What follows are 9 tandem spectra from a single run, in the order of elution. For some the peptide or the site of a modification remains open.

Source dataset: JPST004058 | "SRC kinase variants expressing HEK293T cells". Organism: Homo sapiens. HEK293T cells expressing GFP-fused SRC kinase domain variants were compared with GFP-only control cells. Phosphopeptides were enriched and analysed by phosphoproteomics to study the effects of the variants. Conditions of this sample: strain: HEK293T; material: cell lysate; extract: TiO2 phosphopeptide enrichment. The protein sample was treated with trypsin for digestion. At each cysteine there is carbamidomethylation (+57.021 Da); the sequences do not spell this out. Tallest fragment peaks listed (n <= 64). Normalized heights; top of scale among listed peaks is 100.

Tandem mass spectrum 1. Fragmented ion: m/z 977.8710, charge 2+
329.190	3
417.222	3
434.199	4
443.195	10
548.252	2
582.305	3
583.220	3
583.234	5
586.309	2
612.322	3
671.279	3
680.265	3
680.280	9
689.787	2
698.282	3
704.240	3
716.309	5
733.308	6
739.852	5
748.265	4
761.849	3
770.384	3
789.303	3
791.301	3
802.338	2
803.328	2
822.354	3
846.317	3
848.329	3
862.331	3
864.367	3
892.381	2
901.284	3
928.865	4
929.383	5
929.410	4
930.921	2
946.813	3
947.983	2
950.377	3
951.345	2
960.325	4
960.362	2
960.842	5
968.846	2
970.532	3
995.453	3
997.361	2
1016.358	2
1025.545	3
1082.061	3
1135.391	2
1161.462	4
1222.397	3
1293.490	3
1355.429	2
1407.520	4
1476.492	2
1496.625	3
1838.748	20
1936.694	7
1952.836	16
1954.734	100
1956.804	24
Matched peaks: 329.190 is y3; 583.220 is y5; 680.280 is y6; 1135.391 is y10; 1222.397 is y11; 1407.520 is y13; 704.240 is y13 2+; 733.308 is b7; 582.305 is y6-H3PO4; 950.377 is y9-H3PO4; 1476.492 is y14-H2O; 443.195 is b4-H2O; 802.338 is b8-H2O; 803.328 is b8-NH3; 928.865 is p-H3PO4 2+; 968.846 is p-H2O 2+
Interpretation: METVSNASSS[+79.9663]SNPSS[+79.9663]PGR, very low / METVSNASSSS[+79.9663]NPSS[+79.9663]PGR, very low / METVSNASS[+79.9663]SSNPSS[+79.9663]PGR, very low / METVSNASSS[+79.9663]SNPS[+79.9663]SPGR, very low
These differ only in where the modification sits.

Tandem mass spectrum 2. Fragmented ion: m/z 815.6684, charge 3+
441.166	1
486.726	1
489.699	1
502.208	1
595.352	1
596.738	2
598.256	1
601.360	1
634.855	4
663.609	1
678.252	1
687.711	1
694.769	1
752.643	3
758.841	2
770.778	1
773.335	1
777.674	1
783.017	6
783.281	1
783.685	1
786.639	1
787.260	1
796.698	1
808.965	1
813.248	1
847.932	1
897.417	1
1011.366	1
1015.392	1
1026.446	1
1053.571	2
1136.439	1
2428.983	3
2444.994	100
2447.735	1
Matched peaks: 1053.571 is y10; 634.855 is y12 2+; 847.932 is y17-H3PO4 2+; 687.711 is b12-H2O 2+; 783.017 is p-H3PO4 3+; 2444.994 is p
Interpretation: HTS[+79.9663]CSS[+79.9663]AGNDSKPVQEAPSVAR, very low / HTSCS[+79.9663]S[+79.9663]AGNDSKPVQEAPSVAR, very low / HT[+79.9663]SCSS[+79.9663]AGNDSKPVQEAPSVAR, very low
These differ only in where the modification sits.

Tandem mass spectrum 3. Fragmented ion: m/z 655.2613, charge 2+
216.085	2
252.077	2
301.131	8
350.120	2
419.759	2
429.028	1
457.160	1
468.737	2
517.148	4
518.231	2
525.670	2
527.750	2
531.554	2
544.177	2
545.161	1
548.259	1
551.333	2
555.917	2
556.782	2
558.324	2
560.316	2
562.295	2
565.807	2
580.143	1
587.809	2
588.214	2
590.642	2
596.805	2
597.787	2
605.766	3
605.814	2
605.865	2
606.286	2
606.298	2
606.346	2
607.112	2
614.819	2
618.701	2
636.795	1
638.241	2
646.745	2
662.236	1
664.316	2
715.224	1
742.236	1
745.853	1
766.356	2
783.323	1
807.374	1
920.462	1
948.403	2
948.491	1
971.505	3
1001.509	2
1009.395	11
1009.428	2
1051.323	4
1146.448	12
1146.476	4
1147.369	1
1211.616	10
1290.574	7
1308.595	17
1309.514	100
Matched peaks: 766.356 is y6; 1009.395 is y7; 1146.448 is y8; 301.131 is b2; 525.670 is b7 2+; 742.236 is b5-NH3; 517.148 is b7-NH3 2+; 606.286 is p-H3PO4 2+; 646.745 is p-NH3 2+; 1309.514 is p
Interpretation: YHY[+79.9663]TNCMIK, very high
Modifications: phosphorylation on Y3 | Backbone bonds with an ion: 4 of 8

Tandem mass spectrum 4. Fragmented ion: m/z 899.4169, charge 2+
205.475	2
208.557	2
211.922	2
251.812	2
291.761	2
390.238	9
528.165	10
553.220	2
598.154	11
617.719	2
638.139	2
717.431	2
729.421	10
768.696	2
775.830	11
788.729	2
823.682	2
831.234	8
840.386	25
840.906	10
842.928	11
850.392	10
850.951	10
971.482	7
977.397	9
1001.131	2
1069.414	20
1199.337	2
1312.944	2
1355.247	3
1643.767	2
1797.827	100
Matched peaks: 390.238 is y3; 729.421 is y6; 1069.414 is b10; 1797.827 is p
Interpretation: NTVSQSIS[+79.9663]GDPEIDKK, very low / NTVSQS[+79.9663]ISGDPEIDKK, very low / NTVS[+79.9663]QSISGDPEIDKK, very low / NT[+79.9663]VSQSISGDPEIDKK, very low
These differ only in where the modification sits.

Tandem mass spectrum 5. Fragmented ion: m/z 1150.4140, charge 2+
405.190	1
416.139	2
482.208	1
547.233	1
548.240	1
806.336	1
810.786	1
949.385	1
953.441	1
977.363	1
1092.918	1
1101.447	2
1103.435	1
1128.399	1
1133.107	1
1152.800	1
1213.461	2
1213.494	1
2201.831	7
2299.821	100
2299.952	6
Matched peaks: 405.190 is y3; 1213.461 is y10; 977.363 is y17 2+; 547.233 is b6; 416.139 is b5-H2O; 1103.435 is b13-H3PO4; 2299.821 is p
Interpretation: GSDSSLSGNS[+79.9663]DGGEEFCEEEK, low / GSDSSLS[+79.9663]GNSDGGEEFCEEEK, low
These differ only in where the modification sits.

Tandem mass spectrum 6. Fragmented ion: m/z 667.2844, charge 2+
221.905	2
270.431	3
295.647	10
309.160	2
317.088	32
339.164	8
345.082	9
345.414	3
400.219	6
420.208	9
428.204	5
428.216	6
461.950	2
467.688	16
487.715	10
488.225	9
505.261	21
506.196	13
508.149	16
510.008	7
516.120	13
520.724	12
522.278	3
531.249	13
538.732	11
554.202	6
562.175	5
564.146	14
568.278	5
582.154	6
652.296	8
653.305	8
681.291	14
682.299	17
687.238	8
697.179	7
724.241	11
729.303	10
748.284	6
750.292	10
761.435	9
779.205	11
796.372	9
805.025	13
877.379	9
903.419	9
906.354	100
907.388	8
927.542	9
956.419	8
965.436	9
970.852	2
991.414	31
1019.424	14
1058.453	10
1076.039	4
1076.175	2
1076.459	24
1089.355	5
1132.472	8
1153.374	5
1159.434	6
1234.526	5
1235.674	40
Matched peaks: 505.261 is y4; 748.284 is y5; 906.354 is y7; 1019.424 is y8; 1076.459 is y9; 538.732 is y9 2+; 428.216 is b5; 1159.434 is b11; 488.225 is y4-NH3; 1058.453 is y9-H2O; 568.278 is b7-H2O; 400.219 is a5
Interpretation: GAEGLGTY[+79.9663]CGLR, very high
Modifications: phosphorylation on Y8 | Backbone bonds with an ion: 6 of 11

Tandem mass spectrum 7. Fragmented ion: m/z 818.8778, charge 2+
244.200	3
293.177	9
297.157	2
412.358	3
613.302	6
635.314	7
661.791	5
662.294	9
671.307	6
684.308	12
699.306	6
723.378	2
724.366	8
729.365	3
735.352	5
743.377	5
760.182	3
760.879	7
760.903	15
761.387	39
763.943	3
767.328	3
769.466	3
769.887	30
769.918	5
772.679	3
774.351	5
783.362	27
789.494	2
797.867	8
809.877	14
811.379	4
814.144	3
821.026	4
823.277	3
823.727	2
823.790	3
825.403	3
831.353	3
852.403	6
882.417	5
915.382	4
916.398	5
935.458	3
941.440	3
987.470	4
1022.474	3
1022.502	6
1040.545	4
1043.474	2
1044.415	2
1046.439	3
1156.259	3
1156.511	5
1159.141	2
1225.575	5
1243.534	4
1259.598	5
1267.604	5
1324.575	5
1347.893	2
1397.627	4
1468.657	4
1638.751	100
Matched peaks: 684.308 is y6; 1156.511 is y10; 1243.534 is y11; 1397.627 is y13; 699.306 is y13 2+; 1468.657 is y14; 783.362 is y15 2+; 297.157 is b4; 723.378 is b8; 852.403 is b9; 767.328 is y7-H2O; 661.791 is y12-H2O 2+; 662.294 is y12-NH3 2+; 774.351 is y15-H2O 2+; 935.458 is b10-H2O; 1022.474 is b11-H2O; 769.887 is p-H3PO4 2+; 809.877 is p-H2O 2+
Interpretation: APAGPSLEETSVSS[+79.9663]PK, moderate / APAGPSLEETSVS[+79.9663]SPK, very low / APAGPSLEETS[+79.9663]VSSPK, very low
These differ only in where the modification sits.

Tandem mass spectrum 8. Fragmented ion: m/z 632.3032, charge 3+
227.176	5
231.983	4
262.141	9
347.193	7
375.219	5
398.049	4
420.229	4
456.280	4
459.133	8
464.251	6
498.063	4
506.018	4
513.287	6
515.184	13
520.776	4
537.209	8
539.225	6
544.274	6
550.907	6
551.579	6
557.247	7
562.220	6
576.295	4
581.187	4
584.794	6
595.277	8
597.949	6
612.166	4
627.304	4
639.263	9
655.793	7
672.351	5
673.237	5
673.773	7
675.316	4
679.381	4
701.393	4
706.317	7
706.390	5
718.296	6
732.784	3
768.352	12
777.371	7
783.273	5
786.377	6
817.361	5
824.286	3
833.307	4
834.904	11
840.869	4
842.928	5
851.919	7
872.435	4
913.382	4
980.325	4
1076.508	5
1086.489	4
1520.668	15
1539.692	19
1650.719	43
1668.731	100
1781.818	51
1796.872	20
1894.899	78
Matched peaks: 262.141 is y2; 375.219 is y3; 706.317 is y10 2+; 1539.692 is y11; 1668.731 is y12; 1781.818 is y13; 227.176 is b2; 1520.668 is b11; 576.295 is y9-NH3 2+; 1650.719 is y12-H2O; 1894.899 is p
Interpretation: LIEQY[+79.9663]ELREEHIDK, very high
Modifications: phosphorylation on Y5 | Backbone bonds with an ion: 6 of 13

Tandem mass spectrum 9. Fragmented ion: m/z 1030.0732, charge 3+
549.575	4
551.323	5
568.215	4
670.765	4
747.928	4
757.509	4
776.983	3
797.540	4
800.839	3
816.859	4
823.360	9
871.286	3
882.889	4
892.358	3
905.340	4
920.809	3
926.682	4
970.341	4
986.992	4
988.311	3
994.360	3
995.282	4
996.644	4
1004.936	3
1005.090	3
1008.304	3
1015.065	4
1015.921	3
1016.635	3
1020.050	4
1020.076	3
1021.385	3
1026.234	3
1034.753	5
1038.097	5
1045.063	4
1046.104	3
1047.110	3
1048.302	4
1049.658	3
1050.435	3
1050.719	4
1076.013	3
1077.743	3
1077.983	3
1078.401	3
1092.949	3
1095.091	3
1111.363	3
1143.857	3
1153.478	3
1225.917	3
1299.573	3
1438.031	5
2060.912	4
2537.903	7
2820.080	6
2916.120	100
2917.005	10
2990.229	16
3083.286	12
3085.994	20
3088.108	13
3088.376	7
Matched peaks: 2537.903 is y20; 2916.120 is y24; 551.323 is b6
Interpretation: TAPPALPTGYDSEEEEESRPMS[+79.9663]Y[+79.9663]DEK, very low / TAPPALPTGY[+79.9663]DSEEEEESRPMSY[+79.9663]DEK, very low / TAPPALPTGY[+79.9663]DSEEEEESRPMS[+79.9663]YDEK, very low / TAPPALPTGYDSEEEEES[+79.9663]RPMSY[+79.9663]DEK, very low
These differ only in where the modification sits.